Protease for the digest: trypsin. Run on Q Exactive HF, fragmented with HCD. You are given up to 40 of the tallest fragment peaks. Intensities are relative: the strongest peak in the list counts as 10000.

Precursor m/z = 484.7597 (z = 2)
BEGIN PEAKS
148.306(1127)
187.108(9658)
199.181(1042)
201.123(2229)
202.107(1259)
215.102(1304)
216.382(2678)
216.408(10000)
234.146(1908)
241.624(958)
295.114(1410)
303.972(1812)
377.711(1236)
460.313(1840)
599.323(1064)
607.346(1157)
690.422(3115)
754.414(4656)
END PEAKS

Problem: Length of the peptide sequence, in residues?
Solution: 8 residues long.

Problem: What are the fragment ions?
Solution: y2 +SK at 234.15, y4 +LL at 460.31, y5 +M(+15.99) at 607.35, y6 +F at 754.41, y6++ at 377.71, b2 +DV at 215.10, a2 at 187.11, int LS at 201.12

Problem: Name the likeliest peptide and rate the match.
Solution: DVFM(+15.99)LLSK
Certainty: 99%
Next best: n/a

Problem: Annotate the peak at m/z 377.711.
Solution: The identity of the m/z 377.711 peak is y6++: the last 6 residues (FMLLSK), charge 2+.

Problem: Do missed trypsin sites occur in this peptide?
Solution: No missed sites.

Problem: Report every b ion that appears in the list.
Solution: b2.